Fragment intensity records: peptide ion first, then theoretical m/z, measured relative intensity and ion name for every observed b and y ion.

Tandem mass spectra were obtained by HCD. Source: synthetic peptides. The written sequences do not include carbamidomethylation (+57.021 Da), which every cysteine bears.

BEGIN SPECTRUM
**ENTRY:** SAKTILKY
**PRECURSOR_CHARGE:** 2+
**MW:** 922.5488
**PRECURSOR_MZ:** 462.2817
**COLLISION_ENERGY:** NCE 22
Ion m/z,Height,label
159.076,14.0,b2
182.081,45.0,y1
287.171,9.0,b3
310.176,32.0,y2
371.745,32.0,b7++
383.247,52.0,y6++
388.219,9.0,b4
418.766,10.0,y7++
423.260,11.0,y3
501.303,23.0,b5
536.344,8.0,y4
614.387,100.0,b6
637.392,38.0,y5
742.482,28.0,b7
765.487,19.0,y6
END SPECTRUM

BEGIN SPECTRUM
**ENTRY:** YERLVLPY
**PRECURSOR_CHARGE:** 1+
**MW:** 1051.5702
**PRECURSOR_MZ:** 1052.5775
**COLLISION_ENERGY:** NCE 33
Ion m/z,Height,label
182.081,3.0,y1
279.134,32.0,y2
293.113,15.0,b2
392.218,13.0,y3
449.214,50.0,b3
562.298,19.0,b4
661.367,40.0,b5
760.472,42.0,y6
774.451,74.0,b6
871.504,9.0,b7
889.514,100.0,y7
END SPECTRUM

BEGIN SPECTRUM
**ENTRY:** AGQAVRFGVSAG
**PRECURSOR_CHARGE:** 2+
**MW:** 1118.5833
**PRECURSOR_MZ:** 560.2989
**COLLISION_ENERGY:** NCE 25
Ion m/z,Height,label
129.066,10.0,b2
147.076,32.0,y2
234.108,57.0,y3
257.124,42.0,b3
328.162,31.0,b4
333.177,5.0,y4
390.198,4.0,y5
394.214,9.0,b8++
427.230,11.0,b5
443.748,22.0,b9++
487.264,72.0,b10++
496.270,17.0,y10++
522.783,18.0,b11++
524.780,7.0,y11++
537.267,12.0,y6
583.331,27.0,b6
693.368,42.0,y7
730.399,12.0,b7
787.421,19.0,b8
792.436,44.0,y8
863.473,66.0,y9
886.489,100.0,b9
973.521,39.0,b10
991.532,3.0,y10
1048.553,2.0,y11
END SPECTRUM

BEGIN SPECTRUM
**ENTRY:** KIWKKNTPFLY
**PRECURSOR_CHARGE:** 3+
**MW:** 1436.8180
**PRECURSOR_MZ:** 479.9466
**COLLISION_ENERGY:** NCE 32
Ion m/z,Height,label
182.081,100.0,y1
242.186,6.0,b2
295.165,11.0,y2
428.266,6.0,b3
450.277,5.0,b7++
498.803,4.0,b8++
556.361,4.0,b4
572.337,28.0,b9++
628.879,13.0,b10++
655.369,1.0,y10++
798.498,1.0,b6
899.546,7.0,b7
996.599,1.0,b8
1143.667,2.0,b9
END SPECTRUM

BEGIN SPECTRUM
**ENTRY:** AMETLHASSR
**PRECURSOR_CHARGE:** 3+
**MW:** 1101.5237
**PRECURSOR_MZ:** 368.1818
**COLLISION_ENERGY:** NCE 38
Ion m/z,Height,label
175.119,26.0,y1
203.085,3.0,b2
262.151,6.0,y2
279.143,68.0,y5++
335.685,5.0,y6++
349.183,32.0,y3
420.220,100.0,y4
557.279,57.0,y5
670.363,15.0,y6
771.411,8.0,y7
900.453,3.0,y8
END SPECTRUM

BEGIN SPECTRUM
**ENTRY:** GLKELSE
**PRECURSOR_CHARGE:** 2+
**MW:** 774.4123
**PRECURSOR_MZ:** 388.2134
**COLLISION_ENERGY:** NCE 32
Ion m/z,Height,label
148.060,100.0,y1
171.113,21.0,b2
235.092,49.0,y2
299.208,7.0,b3
314.687,1.0,b6++
348.177,4.0,y3
428.250,34.0,b4
477.219,2.0,y4
541.334,20.0,b5
605.314,49.0,y5
628.366,7.0,b6
END SPECTRUM

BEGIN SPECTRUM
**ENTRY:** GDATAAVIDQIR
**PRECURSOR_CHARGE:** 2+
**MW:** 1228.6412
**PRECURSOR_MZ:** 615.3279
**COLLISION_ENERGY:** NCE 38
Ion m/z,Height,label
173.056,30.0,b2
175.119,50.0,y1
244.093,69.0,b3
288.203,16.0,y2
345.140,18.0,b4
416.178,9.0,b5
416.262,97.0,y3
487.215,7.0,b6
531.289,39.0,y4
586.283,1.0,b7
644.373,84.0,y5
743.441,72.0,y6
814.478,100.0,y7
885.515,63.0,y8
986.563,14.0,y9
1057.600,2.0,y10
END SPECTRUM

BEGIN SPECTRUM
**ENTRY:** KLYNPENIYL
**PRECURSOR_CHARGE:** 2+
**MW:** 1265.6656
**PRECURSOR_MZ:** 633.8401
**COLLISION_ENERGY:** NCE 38
Ion m/z,Height,label
132.102,33.0,y1
242.186,7.0,b2
295.165,78.0,y2
308.676,3.0,b5++
373.198,2.0,b6++
405.250,21.0,b3
486.761,2.0,b8++
519.293,64.0,b4
616.345,9.0,b5
745.388,44.0,b6
859.431,100.0,b7
972.515,43.0,b8
END SPECTRUM

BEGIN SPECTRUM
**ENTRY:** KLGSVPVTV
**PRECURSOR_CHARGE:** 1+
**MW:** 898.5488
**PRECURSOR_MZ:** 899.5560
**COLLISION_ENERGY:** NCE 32
Ion m/z,Height,label
219.134,15.0,y2
242.186,5.0,b2
299.208,7.0,b3
318.202,2.0,y3
386.240,7.0,b4
415.255,54.0,y4
485.308,100.0,b5
514.324,7.0,y5
582.361,7.0,b6
658.377,1.0,y7
681.429,18.0,b7
771.461,2.0,y8
782.477,9.0,b8
END SPECTRUM

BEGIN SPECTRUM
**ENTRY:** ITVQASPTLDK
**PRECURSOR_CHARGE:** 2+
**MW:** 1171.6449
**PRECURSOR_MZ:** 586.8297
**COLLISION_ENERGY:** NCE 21
Ion m/z,Height,label
147.113,4.0,y1
215.139,45.0,b2
262.140,7.0,y2
314.207,4.0,b3
375.224,2.0,y3
430.230,10.0,y8++
442.266,19.0,b4
479.764,100.0,y9++
513.303,16.0,b5
530.288,19.0,y10++
573.324,19.0,y5
600.335,5.0,b6
660.356,43.0,y6
731.393,55.0,y7
859.452,54.0,y8
911.520,2.0,b9
958.520,46.0,y9
1026.547,2.0,b10
1059.568,11.0,y10
END SPECTRUM

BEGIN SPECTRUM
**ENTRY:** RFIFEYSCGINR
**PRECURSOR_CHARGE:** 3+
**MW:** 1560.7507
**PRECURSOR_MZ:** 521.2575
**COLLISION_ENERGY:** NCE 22
Ion m/z,Height,label
175.119,4.9,y1
289.162,17.1,y2
310.153,31.7,y5++
347.190,9.8,b5++
353.669,34.2,y6++
402.246,9.8,y3
417.261,19.5,b3
428.721,14.6,b6++
435.200,21.9,y7++
459.267,92.7,y4
472.237,24.4,b7++
564.329,24.4,b4
619.298,73.2,y5
693.372,100.0,b5
706.330,58.5,y6
856.435,41.5,b6
869.393,12.2,y7
943.467,14.6,b7
1160.519,2.4,b9
END SPECTRUM

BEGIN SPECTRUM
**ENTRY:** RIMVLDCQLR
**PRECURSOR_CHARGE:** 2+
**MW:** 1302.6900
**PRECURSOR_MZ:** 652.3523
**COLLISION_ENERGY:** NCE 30
Ion m/z,Height,label
175.119,33.0,y1
401.233,3.0,b3
500.301,9.0,b4
508.754,11.0,b8++
576.292,100.0,y4
613.385,13.0,b5
728.412,99.0,b6
804.403,5.0,y6
888.443,9.0,b7
903.472,5.0,y7
1016.502,66.0,b8
1034.512,16.0,y8
1129.586,15.0,b9
1147.596,21.0,y9
END SPECTRUM